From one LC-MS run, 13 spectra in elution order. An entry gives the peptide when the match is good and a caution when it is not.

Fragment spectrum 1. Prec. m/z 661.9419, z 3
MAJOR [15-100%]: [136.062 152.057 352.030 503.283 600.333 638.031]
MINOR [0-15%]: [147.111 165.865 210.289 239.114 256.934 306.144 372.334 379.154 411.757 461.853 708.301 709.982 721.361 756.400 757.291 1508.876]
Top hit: THC(cam)VGDSQSSASS(ph)PPATSK
Estimated confidence: tentative, 55%
Could also be: THC(cam)VGDSQSSAS(ph)SPPATSK - doubtful, 20%; THC(cam)VGDSQSS(ph)ASSPPATSK - doubtful, 10%; THC(cam)VGDSQS(ph)SASSPPATSK - doubtful, 10%
The peaks do not settle the modification site.
Measured neutral mass: 1982.804 Da
Marked peaks for the leading candidate: 147.11 y1, 503.28 y5, 600.33 y6, 239.11 b2, 757.29 b7, 379.15 b7^2

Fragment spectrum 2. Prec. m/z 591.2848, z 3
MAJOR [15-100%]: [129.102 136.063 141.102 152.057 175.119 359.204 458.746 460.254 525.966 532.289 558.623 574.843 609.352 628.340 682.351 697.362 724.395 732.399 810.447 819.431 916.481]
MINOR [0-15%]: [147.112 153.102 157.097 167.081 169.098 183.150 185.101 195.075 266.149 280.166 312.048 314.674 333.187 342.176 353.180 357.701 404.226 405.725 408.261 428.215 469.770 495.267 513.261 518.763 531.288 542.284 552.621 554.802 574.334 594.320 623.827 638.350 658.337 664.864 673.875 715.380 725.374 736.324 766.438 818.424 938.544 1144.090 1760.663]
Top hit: KTES(ph)PIKLS(ph)PATPSR
Estimated confidence: fairly confident, 85%
Could also be: KT(ph)ESPIKLS(ph)PATPSR - doubtful, 15%
The peaks do not settle the modification site.
Precursor error: +0.4 ppm
Measured neutral mass: 1770.833 Da
Order not fixed by the main ion series: K1-S4, P5-I6, K7-S9, P13-S14
Marked peaks for the leading candidate: 175.12 y1, 359.20 y3, 460.25 y4, 531.29 y5, 266.15 y5^2, 628.34 y6, 314.67 y6^2, 518.76 y9^2, 623.83 y11^2, 736.32 b6, 342.18 y3-NH3, 697.36 y7-H3PO4, 810.45 y8-H3PO4, 405.73 y8-H3PO4^2, 938.54 y9-H3PO4, 469.77 y9-H3PO4^2, 574.84 y11-H3PO4^2, 428.22 b4-H3PO4, 638.35 b6-H3PO4, 766.44 b7-H3PO4, 658.34 b12-H3PO4^2, 558.62 precursor-H3PO4^3

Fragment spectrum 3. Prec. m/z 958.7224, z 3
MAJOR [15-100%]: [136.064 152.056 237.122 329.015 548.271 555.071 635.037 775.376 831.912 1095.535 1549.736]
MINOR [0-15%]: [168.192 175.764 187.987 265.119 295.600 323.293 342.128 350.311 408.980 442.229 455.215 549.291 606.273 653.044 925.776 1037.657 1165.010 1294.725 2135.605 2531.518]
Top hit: TYS(ph)DTDSC(cam)SDIPLEDPDRPVHC(cam)SK
Estimated confidence: doubtful, 20%
Could also be: TYSDTDS(ph)C(cam)SDIPLEDPDRPVHC(cam)SK - doubtful, 10%; TYSDTDSC(cam)S(ph)DIPLEDPDRPVHC(cam)SK - doubtful, 10%; TYSDT(ph)DSC(cam)SDIPLEDPDRPVHC(cam)SK - doubtful, 10%
The peaks do not settle the modification site.
Measured neutral mass: 2873.145 Da
Marked peaks for the leading candidate: 442.23 y7^2, 1095.54 y9, 548.27 y9^2, 1549.74 y13, 775.38 y13^2, 831.91 y14^2, 265.12 b2, 237.12 a2, 342.13 int EDP, 455.22 int PLED

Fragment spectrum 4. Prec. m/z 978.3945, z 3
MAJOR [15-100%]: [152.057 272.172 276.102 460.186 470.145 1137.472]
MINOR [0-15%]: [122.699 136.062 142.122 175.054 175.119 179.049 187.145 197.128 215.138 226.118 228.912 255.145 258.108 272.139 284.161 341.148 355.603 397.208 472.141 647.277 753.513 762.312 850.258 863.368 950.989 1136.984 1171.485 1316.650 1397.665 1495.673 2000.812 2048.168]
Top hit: LTSC(cam)TPGLEDEKEAS(ph)ENETDMEDPR
Estimated confidence: leaning, 70%
Could also be: LTSC(cam)T(ph)PGLEDEKEASENETDMEDPR - doubtful, 5%; LTSC(cam)TPGLEDEKEASENET(ph)DMEDPR - doubtful, 5%
The peaks do not settle the modification site.
Measured neutral mass: 2932.162 Da
Marked peaks for the leading candidate: 175.12 y1, 272.17 y2, 647.28 y5, 762.31 y6, 863.37 y7, 215.14 b2, 255.15 y2-NH3, 1136.98 y20-H3PO4^2, 197.13 b2-H2O, 284.16 b3-H2O, 187.15 a2, 397.21 int PGLE

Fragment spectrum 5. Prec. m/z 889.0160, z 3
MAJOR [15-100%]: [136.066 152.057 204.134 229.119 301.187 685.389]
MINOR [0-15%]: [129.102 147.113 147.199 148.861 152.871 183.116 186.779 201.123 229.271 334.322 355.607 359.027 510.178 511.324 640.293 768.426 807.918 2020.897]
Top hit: LDS(ph)SEMDHSENEDYTM(ox)SSPLPGK
Estimated confidence: doubtful, 20%
Could also be: LDSSEM(ox)DHSENEDY(ph)TMSSPLPGK - doubtful, 15%; LDSSEM(ox)DHS(ph)ENEDYTMSSPLPGK - doubtful, 15%; LDSSEM(ox)DHSENEDYT(ph)MSSPLPGK - doubtful, 15%
The peaks do not settle the modification site.
Measured neutral mass: 2664.026 Da
Marked peaks for the leading candidate: 147.11 y1, 204.13 y2, 301.19 y3, 511.32 y5, 685.39 y7, 229.12 b2, 129.10 y1-H2O, 768.43 y8-CH4SO, 201.12 a2

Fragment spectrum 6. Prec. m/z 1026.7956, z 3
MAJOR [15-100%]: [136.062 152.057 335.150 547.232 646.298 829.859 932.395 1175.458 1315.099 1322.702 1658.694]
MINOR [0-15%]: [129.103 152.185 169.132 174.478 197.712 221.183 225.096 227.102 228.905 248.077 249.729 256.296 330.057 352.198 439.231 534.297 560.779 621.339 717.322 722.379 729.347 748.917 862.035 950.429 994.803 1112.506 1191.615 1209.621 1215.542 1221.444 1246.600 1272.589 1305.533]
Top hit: LTHSLS(ph)TSDITAIPEKENEGNDVPDC(cam)R
Estimated confidence: doubtful, 35%
Could also be: LTHSLSTS(ph)DITAIPEKENEGNDVPDC(cam)R - doubtful, 25%; LTHSLST(ph)SDITAIPEKENEGNDVPDC(cam)R - doubtful, 15%; LTHSLSTSDIT(ph)AIPEKENEGNDVPDC(cam)R - doubtful, 10%
The peaks do not settle the modification site.
Measured neutral mass: 3077.365 Da
Marked peaks for the leading candidate: 335.15 y2, 547.23 y4, 646.30 y5, 932.40 y8, 1175.46 y10, 1658.69 y14, 829.86 y14^2, 352.20 b3, 439.23 b4, 1315.10 b24^2, 534.30 b5-H2O, 621.34 b6-H3PO4, 722.38 b7-H3PO4, 1209.62 b12-H3PO4, 1322.70 b13-H3PO4, 225.10 int HS, 227.10 int PE

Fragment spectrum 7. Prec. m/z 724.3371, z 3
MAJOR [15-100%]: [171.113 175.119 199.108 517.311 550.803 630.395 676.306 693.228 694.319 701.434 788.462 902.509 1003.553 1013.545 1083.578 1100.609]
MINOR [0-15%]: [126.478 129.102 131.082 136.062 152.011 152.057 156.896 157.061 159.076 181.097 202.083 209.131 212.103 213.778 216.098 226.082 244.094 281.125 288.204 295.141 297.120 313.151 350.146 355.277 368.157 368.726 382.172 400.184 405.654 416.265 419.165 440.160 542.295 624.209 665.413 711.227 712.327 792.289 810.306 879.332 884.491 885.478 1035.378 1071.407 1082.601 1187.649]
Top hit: TGSS(ph)PNSVSSSPTNSAITQLR
Estimated confidence: leaning, 75%
Could also be: TGS(ph)SPNSVSSSPTNSAITQLR - doubtful, 20%
The peaks do not settle the modification site.
Measured neutral mass: 2169.989 Da
Marked peaks for the leading candidate: 175.12 y1, 288.20 y2, 416.27 y3, 517.31 y4, 630.40 y5, 701.43 y6, 788.46 y7, 902.51 y8, 1003.55 y9, 1100.61 y10, 550.80 y10^2, 1187.65 y11, 159.08 b2, 624.21 b6, 711.23 b7, 810.31 b8, 1071.41 b11, 884.49 y8-H2O, 885.48 y8-NH3, 1082.60 y10-H2O, 1083.58 y10-NH3, 542.30 y10-NH3^2, 693.23 b7-H2O, 712.33 b8-H3PO4, 792.29 b8-H2O, 879.33 b9-H2O, 131.08 a2, 171.11 int PT-CO, 181.10 int PT-H2O, 199.11 int PT, 202.08 int NS, 212.10 int PN, 216.10 int TN, 295.14 int PTN-H2O, 313.15 int PTN, 400.18 int SPTN

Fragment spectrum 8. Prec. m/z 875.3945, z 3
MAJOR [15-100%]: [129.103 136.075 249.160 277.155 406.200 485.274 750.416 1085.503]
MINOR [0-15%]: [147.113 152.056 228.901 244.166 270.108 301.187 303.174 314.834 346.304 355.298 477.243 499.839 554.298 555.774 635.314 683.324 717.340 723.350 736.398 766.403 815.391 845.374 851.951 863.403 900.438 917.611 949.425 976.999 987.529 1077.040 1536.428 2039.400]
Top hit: YLEASYGLGQGSSKPAS(ph)PVS(ph)PSGPK
Estimated confidence: fairly confident, 95%
Precursor error: +0.3 ppm
Measured neutral mass: 2623.162 Da
Order not fixed by the main ion series: Y1-L2, S5-Y6, G7-S20, P21-S22
Marked peaks: 147.11 y1, 244.17 y2, 301.19 y3, 485.27 y5, 949.43 y19^2, 277.16 b2, 406.20 b3, 477.24 b4, 129.10 y1-H2O, 554.30 y6-H3PO4, 750.42 y8-H3PO4, 1085.50 y11-H3PO4, 815.39 y17-H3PO4^2, 900.44 y19-H3PO4^2, 249.16 a2, 136.08 immonium Y

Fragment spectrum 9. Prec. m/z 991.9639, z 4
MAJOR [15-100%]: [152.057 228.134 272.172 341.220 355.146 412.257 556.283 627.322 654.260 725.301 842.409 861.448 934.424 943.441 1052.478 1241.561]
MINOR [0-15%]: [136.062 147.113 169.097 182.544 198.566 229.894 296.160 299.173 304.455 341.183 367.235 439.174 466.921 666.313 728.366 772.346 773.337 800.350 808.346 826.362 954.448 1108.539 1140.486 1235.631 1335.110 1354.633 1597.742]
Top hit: LNLAPAATTSNEPSGNNPPTHLSLDPTNAENTASQS(ph)PR
Estimated confidence: fairly confident, 85%
Precursor error: +0.7 ppm
Measured neutral mass: 3963.826 Da
Order not fixed by the main ion series: L1-N2, P5-N28, A29-N31, S34-Q35, P37-R38
Marked peaks: 272.17 y2, 439.17 y3, 654.26 y5, 725.30 y6, 826.36 y7, 1140.49 y10, 228.13 b2, 341.22 b3, 412.26 b4, 556.28 y5-H3PO4, 627.32 y6-H3PO4, 728.37 y7-H3PO4, 808.35 y7-H2O, 842.41 y8-H3PO4, 1354.63 y13-H3PO4, 169.10 int AP, 296.16 int PPT, 299.17 int NLA, 341.18 int PAAT

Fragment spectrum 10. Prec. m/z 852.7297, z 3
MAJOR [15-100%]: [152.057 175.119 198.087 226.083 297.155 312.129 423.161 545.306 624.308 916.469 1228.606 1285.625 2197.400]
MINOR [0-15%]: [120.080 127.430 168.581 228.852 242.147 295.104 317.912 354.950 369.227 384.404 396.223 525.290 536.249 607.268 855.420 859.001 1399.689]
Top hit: (pyro)-QNS(ph)QLPAQVQNGPSQEELEIQR
Estimated confidence: fairly confident, 90%
Precursor error: +0.8 ppm
Measured neutral mass: 2555.167 Da
Order not fixed by the main ion series: Q1-N2, S3-Q10, P13-Q15, E16-L18, E19-Q21
Marked peaks: 175.12 y1, 545.31 y4, 916.47 y7, 1228.61 y10, 1285.63 y11, 1399.69 y12, 226.08 b2, 295.10 b3-H3PO4, 423.16 b4-H3PO4, 536.25 b5-H3PO4, 198.09 a2, 297.16 int PAQ, 396.22 int PAQV

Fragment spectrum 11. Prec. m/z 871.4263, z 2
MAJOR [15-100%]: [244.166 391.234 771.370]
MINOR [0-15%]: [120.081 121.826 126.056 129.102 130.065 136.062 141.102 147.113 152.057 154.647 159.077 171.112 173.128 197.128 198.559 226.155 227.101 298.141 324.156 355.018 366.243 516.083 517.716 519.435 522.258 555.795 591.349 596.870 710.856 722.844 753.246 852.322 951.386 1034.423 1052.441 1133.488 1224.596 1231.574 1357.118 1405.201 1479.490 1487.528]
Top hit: VTPPEGY(ph)EVVTVFPK
Estimated confidence: confident, 99%
Precursor error: +0.3 ppm
Measured neutral mass: 1740.838 Da
Order not fixed by the main ion series: V1-T2, P4-V9, T11-V12
Marked peaks: 147.11 y1, 244.17 y2, 391.23 y3, 591.35 y5, 722.84 y12^2, 771.37 y13^2, 1052.44 b9, 129.10 y1-H2O, 226.16 y2-H2O, 1034.42 b9-H2O, 1133.49 b10-H2O, 173.13 a2, 227.10 int PE, 324.16 int PPE, 753.25 int PPEGY(ph)E, 120.08 immonium F

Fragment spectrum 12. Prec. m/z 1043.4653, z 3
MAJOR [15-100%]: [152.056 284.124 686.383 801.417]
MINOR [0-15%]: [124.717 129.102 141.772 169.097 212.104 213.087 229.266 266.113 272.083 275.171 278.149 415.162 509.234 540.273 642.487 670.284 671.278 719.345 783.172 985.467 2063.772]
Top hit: DPAMSSVTLT(ph)PPTS(ph)PEEVQTVDPQSVQK
Estimated confidence: doubtful, 20%
Could also be: DPAMSSVTLTPPTS(ph)PEEVQT(ph)VDPQSVQK - doubtful, 15%; DPAMSSVTLT(ph)PPTSPEEVQT(ph)VDPQSVQK - doubtful, 15%; DPAMSS(ph)VTLTPPTS(ph)PEEVQTVDPQSVQK - doubtful, 10%
The peaks do not settle the modification site.
Measured neutral mass: 3127.374 Da
Marked peaks for the leading candidate: 275.17 y2, 686.38 y6, 801.42 y7, 213.09 b2, 284.12 b3, 415.16 b4, 129.10 y1-H2O, 266.11 b3-H2O, 670.28 b7-H2O, 985.47 b10-H3PO4, 169.10 int PA, 540.27 int PQSVQ

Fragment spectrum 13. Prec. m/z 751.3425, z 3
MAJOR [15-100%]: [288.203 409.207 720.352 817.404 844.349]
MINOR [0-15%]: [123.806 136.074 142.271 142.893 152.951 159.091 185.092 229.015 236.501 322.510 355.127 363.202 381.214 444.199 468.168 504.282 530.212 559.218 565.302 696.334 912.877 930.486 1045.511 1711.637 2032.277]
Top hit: LS(ph)PTPSMQDGLDLPSETDLR
Estimated confidence: tentative, 55%
Could also be: LSPT(ph)PSMQDGLDLPSETDLR - doubtful, 30%; LSPTPS(ph)MQDGLDLPSETDLR - doubtful, 5%
The peaks do not settle the modification site.
Measured neutral mass: 2251.006 Da
Marked peaks for the leading candidate: 288.20 y2, 504.28 y4, 720.35 y6, 817.40 y7, 409.21 y7^2, 930.49 y8, 1045.51 y9, 381.21 b4-H3PO4, 565.30 b6-H3PO4, 696.33 b7-H3PO4, 185.09 int PS, 530.21 int PSETD, 559.22 int PSMQD

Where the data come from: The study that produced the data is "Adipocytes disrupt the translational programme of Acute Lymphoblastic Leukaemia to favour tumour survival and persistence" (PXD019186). The sample under study is from Homo sapiens. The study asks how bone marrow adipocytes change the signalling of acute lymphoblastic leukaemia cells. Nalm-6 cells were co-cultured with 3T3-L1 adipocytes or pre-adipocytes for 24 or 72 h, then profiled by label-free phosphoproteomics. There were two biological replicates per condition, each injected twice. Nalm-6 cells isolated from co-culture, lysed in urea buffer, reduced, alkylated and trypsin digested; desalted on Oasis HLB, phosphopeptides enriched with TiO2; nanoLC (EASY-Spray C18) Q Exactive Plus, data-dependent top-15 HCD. Recorded for this sample: strain: Nalm-6; material: leukaemia cells isolated from co-culture; health: acute lymphoblastic leukaemia; medium: RPMI 1640 with 10% FBS; extract: phosphopeptides (TiO2 enrichment). Protease used: trypsin.